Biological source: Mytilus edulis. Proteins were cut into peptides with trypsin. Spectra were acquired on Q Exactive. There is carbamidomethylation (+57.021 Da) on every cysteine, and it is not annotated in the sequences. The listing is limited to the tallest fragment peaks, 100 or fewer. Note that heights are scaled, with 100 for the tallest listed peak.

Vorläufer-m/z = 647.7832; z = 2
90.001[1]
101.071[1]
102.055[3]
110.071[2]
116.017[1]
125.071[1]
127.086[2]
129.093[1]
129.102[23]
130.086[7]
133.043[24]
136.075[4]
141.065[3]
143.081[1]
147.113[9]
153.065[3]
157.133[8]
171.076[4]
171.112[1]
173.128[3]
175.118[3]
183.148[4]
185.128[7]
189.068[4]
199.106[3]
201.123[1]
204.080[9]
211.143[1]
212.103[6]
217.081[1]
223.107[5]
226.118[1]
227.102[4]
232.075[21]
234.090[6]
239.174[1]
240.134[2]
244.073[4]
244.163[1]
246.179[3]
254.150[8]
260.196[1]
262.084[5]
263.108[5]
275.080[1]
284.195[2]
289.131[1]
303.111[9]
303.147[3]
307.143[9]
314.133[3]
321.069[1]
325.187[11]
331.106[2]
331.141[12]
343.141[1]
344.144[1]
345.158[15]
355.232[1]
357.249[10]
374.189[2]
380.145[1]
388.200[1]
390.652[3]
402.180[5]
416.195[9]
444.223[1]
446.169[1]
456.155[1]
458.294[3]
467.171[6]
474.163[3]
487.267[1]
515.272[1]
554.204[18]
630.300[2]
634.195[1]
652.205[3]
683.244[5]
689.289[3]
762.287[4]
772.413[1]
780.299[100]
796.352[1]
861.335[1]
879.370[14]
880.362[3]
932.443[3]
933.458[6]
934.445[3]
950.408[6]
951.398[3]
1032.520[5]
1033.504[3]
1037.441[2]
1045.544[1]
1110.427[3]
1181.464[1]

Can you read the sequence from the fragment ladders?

For precursor m/z 647.7832 and charge 2+: neutral mass 1293.552 Da.

Series: y; read from: C-terminus; start: water plus a proton (19.018):
y1 147.113: +128.095 = K
y2 307.143: +160.030 = C(+57.02)
y3 467.171: +160.028 = C(+57.02)
y4 554.204: +87.033 = S
y5 683.244: +129.040 = E
y6 780.299: +97.055 = P
y7 879.370: +99.071 = V
y8 950.408: +71.038 = A
y9 1110.427: +160.019 = C(+57.02)
y10 1181.464: +71.037 = A
Intact peptide (MH+) less the final y ion: 113.10 = L/I

b-ion series, N-terminus onward, starting at 1.007 (a proton):
b2 185.128: +184.121 = tentatively A + L/I, order unknown
b3 345.158: +160.030 = C(+57.02)
b4 416.195: +71.037 = A
b5 515.272: +99.077 = V

The peptide LACAVPESCCK is the match, with a theoretical mass of 1293.552 Da. Telling L from I takes more than these masses.

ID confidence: 99%
Peaks accounted for: 102.06 [imm(E)]; 129.10 [y1-18]; 130.09 [y1-17]; 133.04 [imm(C(cam))]; 147.11 [y1]; 157.13 [a2]; 171.11 [internal-AV]; 185.13 [b2]; 199.11 [internal-PE-28]; 204.08 [internal-AC-28]; 217.08 [internal-ES]; 227.10 [internal-PE]; 232.08 [internal-AC]; 289.13 [y2-18]; 303.11 [internal-ACA]; 307.14 [y2]; 314.13 [internal-PES]; 321.07 [internal-CC]; 331.14 [internal-CAV]; 345.16 [b3]; 388.20 [a4]; 390.65 [y6^2]; 402.18 [internal-ACAV]; 416.20 [b4]; 467.17 [y3]; 474.16 [internal-PESC]; 487.27 [a5]; 515.27 [b5]; 554.20 [y4]; 634.20 [internal-PESCC]; 683.24 [y5]; 762.29 [y6-18]; 780.30 [y6]; 879.37 [y7]; 950.41 [y8]; 1110.43 [y9]; 1181.46 [y10]
Likely also present: CTVCNEATPIK (2+, m/z 646.80): 260.20 [y2]; 262.08 [b2]; 357.25 [y3]; 458.29 [y4]; 772.41 [y7]; 932.44 [y8]